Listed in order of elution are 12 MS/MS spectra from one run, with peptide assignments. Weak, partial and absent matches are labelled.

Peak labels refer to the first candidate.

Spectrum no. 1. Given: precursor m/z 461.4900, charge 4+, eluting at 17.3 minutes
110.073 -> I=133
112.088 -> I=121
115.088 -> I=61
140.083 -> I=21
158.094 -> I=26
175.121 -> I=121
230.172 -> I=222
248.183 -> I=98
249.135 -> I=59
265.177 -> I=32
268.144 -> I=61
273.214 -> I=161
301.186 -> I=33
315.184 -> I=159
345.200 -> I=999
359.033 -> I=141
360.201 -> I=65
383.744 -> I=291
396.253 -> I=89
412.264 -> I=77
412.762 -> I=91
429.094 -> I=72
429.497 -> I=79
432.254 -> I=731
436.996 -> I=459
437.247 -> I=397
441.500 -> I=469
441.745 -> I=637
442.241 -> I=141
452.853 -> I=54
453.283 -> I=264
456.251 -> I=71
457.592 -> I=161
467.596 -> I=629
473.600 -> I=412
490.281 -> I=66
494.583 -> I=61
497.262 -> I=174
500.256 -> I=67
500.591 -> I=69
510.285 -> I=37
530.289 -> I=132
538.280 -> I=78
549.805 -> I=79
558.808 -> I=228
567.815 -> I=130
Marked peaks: y1 (175.121), y3 (360.201), y4 (497.262), y4^2 (249.135), y7^2 (432.254), y12^3 (500.256), b1 (345.200), b3^2 (315.184), y1-NH3 (158.094), y9-H3PO4^2 (510.285), y10-H3PO4^2 (558.808), precursor-H3PO4^4 (436.996), Imm-H (110.073), Imm-R-NH3 (112.088), cleaved tag (230.172), precursor-H3PO4^4 isotope (437.247), y12^3 isotope (500.591)
Candidate: [TMT6plex]-DQRPSS[Phospho]PIRHQGR
How sure: probable
Alternatives: [TMT6plex]-DQRPS[Phospho]SPIRHQGR (unlikely)
The site of the modification is ambiguous.

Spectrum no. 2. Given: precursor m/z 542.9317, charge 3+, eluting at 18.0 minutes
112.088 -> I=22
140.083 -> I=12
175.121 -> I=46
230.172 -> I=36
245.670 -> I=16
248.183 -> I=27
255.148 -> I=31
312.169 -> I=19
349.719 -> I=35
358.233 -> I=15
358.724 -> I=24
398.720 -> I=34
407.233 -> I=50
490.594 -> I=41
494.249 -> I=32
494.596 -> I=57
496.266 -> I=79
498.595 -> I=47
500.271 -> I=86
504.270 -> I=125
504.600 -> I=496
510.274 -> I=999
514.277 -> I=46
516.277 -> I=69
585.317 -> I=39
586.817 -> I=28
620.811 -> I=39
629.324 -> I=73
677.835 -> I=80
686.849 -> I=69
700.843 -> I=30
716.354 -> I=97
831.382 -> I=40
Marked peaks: y1 (175.121), y6 (514.277), y7 (585.317), y8 (716.354), y9 (831.382), y10^2 (494.249), y2-NH3 (255.148), y3-NH3 (312.169), b4-H3PO4^2 (349.719), b5-H3PO4^2 (407.233), b11-H3PO4^2 (629.324), precursor-H3PO4^3 (510.274), Imm-R-NH3 (112.088), cleaved tag (230.172)
Candidate: [TMT6plex]-RSS[Phospho]RDMAGGAGPR
How sure: possible
Alternatives: [TMT6plex]-RS[Phospho]SRDMAGGAGPR (possible)
The site of the modification is ambiguous.

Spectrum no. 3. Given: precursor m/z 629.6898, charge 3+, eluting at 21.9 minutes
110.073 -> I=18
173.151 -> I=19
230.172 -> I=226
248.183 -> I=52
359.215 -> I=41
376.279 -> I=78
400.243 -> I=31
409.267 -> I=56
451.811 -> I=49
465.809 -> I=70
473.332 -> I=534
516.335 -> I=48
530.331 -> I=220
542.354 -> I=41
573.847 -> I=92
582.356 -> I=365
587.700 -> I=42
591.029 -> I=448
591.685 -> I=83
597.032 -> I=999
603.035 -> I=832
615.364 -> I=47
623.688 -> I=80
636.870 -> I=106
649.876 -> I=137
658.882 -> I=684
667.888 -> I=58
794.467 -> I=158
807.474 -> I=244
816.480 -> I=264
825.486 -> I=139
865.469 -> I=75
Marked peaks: y1 (376.279), y2 (473.332), b1 (359.215), b3^2 (409.267), b4^2 (465.809), b5^2 (530.331), b6^2 (573.847), y3-H3PO4 (542.354), b7-H2O^2 (615.364), b8-H3PO4^2 (658.882), precursor-H3PO4^3 (597.032), precursor-H2O^3 (623.688), cleaved tag (230.172)
Candidate: [TMT6plex]-ETK[TMT6plex]LESTS[Phospho]PK[TMT6plex]
How sure: probable
Alternatives: [TMT6plex]-ETK[TMT6plex]LEST[Phospho]SPK[TMT6plex] (unlikely)
The site of the modification is ambiguous.

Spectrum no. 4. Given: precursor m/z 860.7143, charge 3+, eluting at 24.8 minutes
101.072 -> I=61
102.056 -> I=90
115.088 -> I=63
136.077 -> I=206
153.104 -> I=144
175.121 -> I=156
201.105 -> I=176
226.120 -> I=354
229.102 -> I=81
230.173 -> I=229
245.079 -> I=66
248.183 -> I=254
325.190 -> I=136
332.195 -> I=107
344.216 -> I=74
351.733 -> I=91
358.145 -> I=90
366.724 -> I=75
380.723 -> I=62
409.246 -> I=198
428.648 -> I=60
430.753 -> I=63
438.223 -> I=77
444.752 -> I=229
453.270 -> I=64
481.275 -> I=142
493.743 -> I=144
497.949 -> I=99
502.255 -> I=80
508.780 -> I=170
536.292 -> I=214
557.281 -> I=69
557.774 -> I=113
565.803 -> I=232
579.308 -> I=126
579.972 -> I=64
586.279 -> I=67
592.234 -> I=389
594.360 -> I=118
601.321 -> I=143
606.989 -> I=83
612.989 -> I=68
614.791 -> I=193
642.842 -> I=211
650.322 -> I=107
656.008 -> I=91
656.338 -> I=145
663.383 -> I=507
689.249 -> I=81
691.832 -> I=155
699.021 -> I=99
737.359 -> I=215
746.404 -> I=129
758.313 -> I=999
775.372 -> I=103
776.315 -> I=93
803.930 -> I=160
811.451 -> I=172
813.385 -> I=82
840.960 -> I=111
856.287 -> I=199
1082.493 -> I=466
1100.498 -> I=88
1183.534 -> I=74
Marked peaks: y1 (175.121), y4 (592.234), y6 (856.287), y6^2 (428.648), b1 (344.216), b2 (481.275), b3 (594.360), b6^2 (493.743), b7^2 (557.774), b8^2 (586.279), b9^2 (614.791), b10^2 (650.322), b13^2 (813.385), y6-H3PO4 (758.313), y9-H3PO4 (1082.493), y10-H3PO4 (1183.534), b4-H3PO4 (663.383), b4-H3PO4^2 (332.195), b5-H3PO4^2 (380.723), b6-H3PO4^2 (444.752), b7-H3PO4^2 (508.780), b9-H3PO4^2 (565.803), b10-H3PO4^2 (601.321), b11-H2O^2 (691.832), internal-PQ (226.120), internal-PQV (325.190), Imm-Q (101.072), cleaved tag (230.173)
Candidate: [TMT6plex]-NHLS[Phospho]PQQGGATPQVPS[Phospho]PC[Carbamidomethyl]C[Carbamidomethyl]R
How sure: confident
Alternatives: -

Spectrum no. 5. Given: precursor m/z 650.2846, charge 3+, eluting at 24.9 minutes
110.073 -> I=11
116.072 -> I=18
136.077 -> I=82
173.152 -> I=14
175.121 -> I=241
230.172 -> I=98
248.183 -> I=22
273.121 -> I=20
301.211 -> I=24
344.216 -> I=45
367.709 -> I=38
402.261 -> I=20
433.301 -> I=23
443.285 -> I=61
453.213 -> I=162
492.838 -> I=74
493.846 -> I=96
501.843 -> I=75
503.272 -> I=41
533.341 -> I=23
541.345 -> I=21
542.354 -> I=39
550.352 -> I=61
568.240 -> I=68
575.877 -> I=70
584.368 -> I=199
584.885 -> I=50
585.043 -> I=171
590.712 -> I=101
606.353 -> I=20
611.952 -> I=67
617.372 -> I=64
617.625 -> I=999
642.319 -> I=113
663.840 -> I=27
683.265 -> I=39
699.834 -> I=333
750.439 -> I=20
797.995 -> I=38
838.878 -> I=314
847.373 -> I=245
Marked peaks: y1 (175.121), y3 (453.213), y4 (568.240), y5 (683.265), b1 (344.216), b2 (443.285), b3 (606.353), y2-NH3 (273.121), b7-H3PO4^2 (503.272), b9-H3PO4^2 (642.319), b10-H3PO4^2 (699.834), b12-H3PO4^2 (838.878), precursor-H3PO4^3 (617.625), Imm-Y (136.077), cleaved tag (230.172)
Candidate: [TMT6plex]-NVYS[Phospho]SSRYDDYDR
How sure: unlikely
Alternatives: [TMT6plex]-NVYSS[Phospho]SRYDDYDR (unlikely); [TMT6plex]-NVYSSS[Phospho]RYDDYDR (unlikely)
The site of the modification is ambiguous.

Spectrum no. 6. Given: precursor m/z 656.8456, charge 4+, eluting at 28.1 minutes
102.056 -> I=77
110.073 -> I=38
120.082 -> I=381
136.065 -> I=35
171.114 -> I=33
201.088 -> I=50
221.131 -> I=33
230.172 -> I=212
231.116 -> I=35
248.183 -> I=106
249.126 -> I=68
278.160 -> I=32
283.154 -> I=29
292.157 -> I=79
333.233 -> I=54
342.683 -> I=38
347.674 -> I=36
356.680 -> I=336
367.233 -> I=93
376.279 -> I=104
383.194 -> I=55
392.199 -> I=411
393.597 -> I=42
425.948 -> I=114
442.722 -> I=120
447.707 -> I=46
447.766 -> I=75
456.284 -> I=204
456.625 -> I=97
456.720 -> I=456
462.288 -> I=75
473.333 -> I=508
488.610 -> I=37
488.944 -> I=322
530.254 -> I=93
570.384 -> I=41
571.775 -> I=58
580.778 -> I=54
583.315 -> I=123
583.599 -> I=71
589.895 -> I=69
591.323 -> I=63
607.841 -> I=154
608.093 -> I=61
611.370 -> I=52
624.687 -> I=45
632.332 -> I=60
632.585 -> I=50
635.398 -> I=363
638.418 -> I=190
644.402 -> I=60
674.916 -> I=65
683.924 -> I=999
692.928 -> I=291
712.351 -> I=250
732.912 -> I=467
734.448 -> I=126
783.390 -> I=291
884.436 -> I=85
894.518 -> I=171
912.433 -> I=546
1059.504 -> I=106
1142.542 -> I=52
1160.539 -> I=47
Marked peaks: y1 (376.279), y2 (473.333), y8^2 (732.912), y8^3 (488.944), b1 (367.233), b3^2 (292.157), b4 (712.351), b4^2 (356.680), b5 (783.390), b5^2 (392.199), b6 (912.433), b6^2 (456.720), b7 (1059.504), b7^2 (530.254), b8^2 (580.778), y7-H3PO4^2 (635.398), y8-H3PO4^2 (683.924), y9-H3PO4^2 (734.448), b3-H2O^2 (283.154), b4-H2O^2 (347.674), b5-H2O^2 (383.194), b8-H2O (1142.542), b8-H2O^2 (571.775), a6 (884.436), internal-EA (201.088), internal-FT-CO (221.131), internal-FT-H2O (231.116), internal-FT (249.126), Imm-E (102.056), Imm-H (110.073), Imm-F (120.082), cleaved tag (230.172)
Candidate: [TMT6plex]-HSEEAEFTPPLK[TMT6plex]C[Carbamidomethyl]S[Phospho]PK[TMT6plex]
How sure: confident
Alternatives: -

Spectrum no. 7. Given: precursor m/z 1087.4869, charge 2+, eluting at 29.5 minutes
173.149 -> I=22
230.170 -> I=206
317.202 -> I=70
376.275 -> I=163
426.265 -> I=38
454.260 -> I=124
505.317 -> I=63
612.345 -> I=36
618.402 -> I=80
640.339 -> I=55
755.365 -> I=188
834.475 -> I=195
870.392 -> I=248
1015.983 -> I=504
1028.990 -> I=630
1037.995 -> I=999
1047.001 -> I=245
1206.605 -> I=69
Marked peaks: y1 (376.275), y2 (505.317), y3 (618.402), y5 (834.475), b1 (317.202), b2 (454.260), b3 (640.339), b4 (755.365), b5 (870.392), y9-H3PO4 (1206.605), a2 (426.265), a3 (612.345), cleaved tag (230.170)
Candidate: [TMT6plex]-SHWDDSTS[Phospho]DSELEK[TMT6plex]
How sure: possible
Alternatives: [TMT6plex]-SHWDDS[Phospho]TSDSELEK[TMT6plex] (unlikely); [TMT6plex]-SHWDDST[Phospho]SDSELEK[TMT6plex] (unlikely)
The site of the modification is ambiguous.

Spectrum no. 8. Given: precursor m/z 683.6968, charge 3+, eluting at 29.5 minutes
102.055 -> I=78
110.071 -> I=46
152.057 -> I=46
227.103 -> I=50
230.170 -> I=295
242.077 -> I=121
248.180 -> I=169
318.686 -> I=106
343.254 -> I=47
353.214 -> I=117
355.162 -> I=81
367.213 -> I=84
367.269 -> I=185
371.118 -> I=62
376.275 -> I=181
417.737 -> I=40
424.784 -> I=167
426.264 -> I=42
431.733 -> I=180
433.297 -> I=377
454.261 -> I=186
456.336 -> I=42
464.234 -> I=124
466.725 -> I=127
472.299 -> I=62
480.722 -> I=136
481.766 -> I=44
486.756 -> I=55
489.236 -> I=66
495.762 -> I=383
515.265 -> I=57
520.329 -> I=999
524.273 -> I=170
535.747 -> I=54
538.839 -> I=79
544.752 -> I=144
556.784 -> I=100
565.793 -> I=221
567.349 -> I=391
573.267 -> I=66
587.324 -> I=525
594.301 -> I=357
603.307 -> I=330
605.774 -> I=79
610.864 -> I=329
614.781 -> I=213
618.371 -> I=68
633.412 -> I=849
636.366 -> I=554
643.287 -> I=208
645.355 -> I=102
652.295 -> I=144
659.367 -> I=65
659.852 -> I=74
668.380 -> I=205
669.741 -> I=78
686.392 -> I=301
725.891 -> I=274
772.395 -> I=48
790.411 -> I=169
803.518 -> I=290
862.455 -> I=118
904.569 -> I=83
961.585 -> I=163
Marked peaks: y1 (376.275), y2 (433.297), y3 (520.329), y4 (633.412), y6 (803.518), y7 (904.569), y8 (961.585), b2 (454.261), b3 (567.349), b6^2 (480.722), b7^2 (544.752), b8^2 (573.267), b10^2 (652.295), b4-H3PO4 (636.366), b4-H3PO4^2 (318.686), b5-H3PO4^2 (367.213), b6-H3PO4 (862.455), b6-H3PO4^2 (431.733), b7-H3PO4^2 (495.762), b7-H2O^2 (535.747), b8-H3PO4^2 (524.273), b9-H2O^2 (614.781), b10-H3PO4^2 (603.307), b10-H2O^2 (643.287), b11-H3PO4^2 (659.852), a2 (426.264), internal-PE (227.103), internal-PEQ (355.162), Imm-E (102.055), Imm-H (110.071), cleaved tag (230.170)
Candidate: [TMT6plex]-SHLS[Phospho]PEQGTGIISGK[TMT6plex]
How sure: confident
Alternatives: -

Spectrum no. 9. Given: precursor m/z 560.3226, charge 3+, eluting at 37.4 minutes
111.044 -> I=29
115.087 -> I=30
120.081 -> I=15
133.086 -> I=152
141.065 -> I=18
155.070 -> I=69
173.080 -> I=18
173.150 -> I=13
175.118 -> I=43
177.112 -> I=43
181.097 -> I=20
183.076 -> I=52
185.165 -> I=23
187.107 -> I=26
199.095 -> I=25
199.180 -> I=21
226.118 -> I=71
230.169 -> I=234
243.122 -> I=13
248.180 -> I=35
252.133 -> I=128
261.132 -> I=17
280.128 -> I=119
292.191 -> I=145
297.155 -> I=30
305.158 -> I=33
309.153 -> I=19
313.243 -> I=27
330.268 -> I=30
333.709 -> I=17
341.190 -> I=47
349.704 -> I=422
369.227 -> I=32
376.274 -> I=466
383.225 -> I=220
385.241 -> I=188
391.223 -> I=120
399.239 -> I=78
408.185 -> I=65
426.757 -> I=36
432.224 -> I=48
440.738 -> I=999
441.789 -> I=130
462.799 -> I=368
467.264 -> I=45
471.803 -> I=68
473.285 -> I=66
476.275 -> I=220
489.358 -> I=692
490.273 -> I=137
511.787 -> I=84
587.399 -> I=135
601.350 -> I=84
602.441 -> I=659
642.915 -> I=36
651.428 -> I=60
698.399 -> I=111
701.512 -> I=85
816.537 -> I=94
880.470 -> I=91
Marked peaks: y1 (376.274), y2 (489.358), y3 (602.441), y4 (701.512), y5 (816.537), y6^2 (587.399), y7^2 (651.428), y7-NH3^2 (642.915), b2-H3PO4 (183.076), b3-H3PO4 (280.128), b4-H3PO4 (408.185), b5-H3PO4^2 (383.225), b6-H3PO4 (880.470), b6-H3PO4^2 (440.738), b7-H3PO4^2 (490.273), internal-PQ (226.118), internal-QK[TMT6plex]D (601.350), internal-PQK[TMT6plex]D (698.399), cleaved tag (230.169)
Candidate: [Acetyl]-GT[Phospho]PQK[TMT6plex]DVIIK[TMT6plex]
How sure: confident
Alternatives: -

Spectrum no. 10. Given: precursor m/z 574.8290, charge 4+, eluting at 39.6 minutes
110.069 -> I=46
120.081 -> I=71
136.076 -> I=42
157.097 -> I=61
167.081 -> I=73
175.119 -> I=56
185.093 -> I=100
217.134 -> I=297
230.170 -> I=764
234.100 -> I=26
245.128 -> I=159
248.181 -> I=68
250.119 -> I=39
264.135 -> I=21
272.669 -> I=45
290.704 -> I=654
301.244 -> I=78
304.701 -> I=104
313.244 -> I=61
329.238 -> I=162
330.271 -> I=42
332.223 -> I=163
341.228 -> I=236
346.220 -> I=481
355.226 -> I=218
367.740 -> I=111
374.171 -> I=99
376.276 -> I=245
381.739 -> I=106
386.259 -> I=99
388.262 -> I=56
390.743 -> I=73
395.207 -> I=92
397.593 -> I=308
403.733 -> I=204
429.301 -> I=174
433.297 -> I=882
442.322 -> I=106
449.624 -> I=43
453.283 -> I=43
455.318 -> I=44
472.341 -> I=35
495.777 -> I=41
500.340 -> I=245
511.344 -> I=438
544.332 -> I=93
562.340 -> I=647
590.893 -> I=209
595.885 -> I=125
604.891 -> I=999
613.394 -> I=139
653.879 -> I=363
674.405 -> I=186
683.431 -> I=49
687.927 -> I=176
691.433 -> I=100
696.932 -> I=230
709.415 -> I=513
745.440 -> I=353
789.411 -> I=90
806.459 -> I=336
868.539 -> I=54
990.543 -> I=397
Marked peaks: y1 (376.276), y2 (433.297), y3 (562.340), y5 (806.459), y5^2 (403.733), y7 (990.543), y7^2 (495.777), y8^2 (674.405), y10^2 (745.440), b1 (329.238), b2 (442.322), b8^2 (653.879), y3-H2O (544.332), y3-H2O^2 (272.669), b3-H3PO4 (511.344), b5-H2O (789.411), b8-H3PO4^2 (604.891), b10-H3PO4^2 (696.932), a1 (301.244), internal-PS-CO (157.097), internal-PS-H2O (167.081), internal-PS (185.093), internal-PF-CO (217.134), internal-PF (245.128), internal-PFE (374.171), internal-AK[TMT6plex] (429.301), internal-K[TMT6plex]P (455.318), internal-AAK[TMT6plex] (500.340), Imm-F (120.081), cleaved tag (230.170)
Candidate: [TMT6plex]-VLS[Phospho]PTAAK[TMT6plex]PSPFEGK[TMT6plex]
How sure: confident
Alternatives: -

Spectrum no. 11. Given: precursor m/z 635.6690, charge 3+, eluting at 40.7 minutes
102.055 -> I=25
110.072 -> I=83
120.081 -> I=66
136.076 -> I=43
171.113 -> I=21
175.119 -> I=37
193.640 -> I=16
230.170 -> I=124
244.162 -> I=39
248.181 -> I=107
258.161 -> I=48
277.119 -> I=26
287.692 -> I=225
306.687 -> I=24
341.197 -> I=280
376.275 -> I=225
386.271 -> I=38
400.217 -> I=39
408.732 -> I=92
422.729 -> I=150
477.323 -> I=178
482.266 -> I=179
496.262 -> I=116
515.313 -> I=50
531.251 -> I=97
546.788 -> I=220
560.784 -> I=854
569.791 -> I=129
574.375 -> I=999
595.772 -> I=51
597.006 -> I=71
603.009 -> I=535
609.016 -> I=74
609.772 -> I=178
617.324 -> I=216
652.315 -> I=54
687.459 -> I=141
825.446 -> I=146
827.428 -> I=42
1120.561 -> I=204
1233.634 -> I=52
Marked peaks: y1 (376.275), y2 (477.323), y3 (574.375), y3^2 (287.692), y4 (687.459), b1 (386.271), b1^2 (193.640), b2 (515.313), b2^2 (258.161), b3^2 (306.687), b7^2 (609.772), b4-H3PO4^2 (341.197), b5-H3PO4^2 (422.729), b6-H3PO4^2 (496.262), b7-H3PO4 (1120.561), b7-H3PO4^2 (560.784), b8-H3PO4 (1233.634), b8-H3PO4^2 (617.324), precursor-H3PO4^3 (603.009), internal-FE (277.119), Imm-E (102.055), Imm-F (120.081), Imm-Y (136.076), cleaved tag (230.170)
Candidate: [TMT6plex]-REPS[Phospho]YFEIPTK[TMT6plex]
How sure: confident
Alternatives: -

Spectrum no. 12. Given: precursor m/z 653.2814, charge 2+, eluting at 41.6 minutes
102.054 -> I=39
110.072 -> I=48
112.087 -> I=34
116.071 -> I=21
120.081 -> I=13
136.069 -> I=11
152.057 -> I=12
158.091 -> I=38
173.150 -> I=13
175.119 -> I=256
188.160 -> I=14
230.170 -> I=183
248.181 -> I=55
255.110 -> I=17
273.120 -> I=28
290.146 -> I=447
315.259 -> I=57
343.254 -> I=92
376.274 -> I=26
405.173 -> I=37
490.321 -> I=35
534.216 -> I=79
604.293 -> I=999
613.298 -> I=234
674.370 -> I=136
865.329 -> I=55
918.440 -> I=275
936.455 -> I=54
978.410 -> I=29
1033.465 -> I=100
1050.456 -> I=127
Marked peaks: y1 (175.119), y2 (290.146), y3 (405.173), y4 (534.216), b1 (343.254), b2 (490.321), y1-NH3 (158.091), y2-NH3 (273.120), y7-H3PO4 (865.329), b4-H3PO4 (674.370), b6-H3PO4 (918.440), b7-H3PO4 (1033.465), a1 (315.259), precursor-H3PO4^2 (604.293), Imm-E (102.054), Imm-R-NH3 (112.087), Imm-F (120.081), cleaved tag (230.170)
Candidate: [TMT6plex]-LFS[Phospho]DEDDR
How sure: confident
Alternatives: -

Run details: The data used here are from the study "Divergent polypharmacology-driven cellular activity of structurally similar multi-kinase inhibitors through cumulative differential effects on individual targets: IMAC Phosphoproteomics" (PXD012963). The sample analysed here came from Homo sapiens. The study compares two structurally related multi-kinase inhibitors, foretinib and cabozantinib, in lung cancer cells to explain their different anticancer activity. This dataset holds IMAC phosphoproteomics of H1155 cells treated with either drug or DMSO in duplicate, with all six samples combined in one TMT 6-plex pool and split into fractions. Conditions of this sample: strain: NCI-H1155; material: cells; health: lung cancer cell line; dose: 1 µM; time: 3 h; extract: IMAC phosphopeptide enrichment; tmt channels: DMSO vehicle, foretinib, cabozantinib (duplicates each). Proteolysis: trypsin. Data were collected on Q Exactive.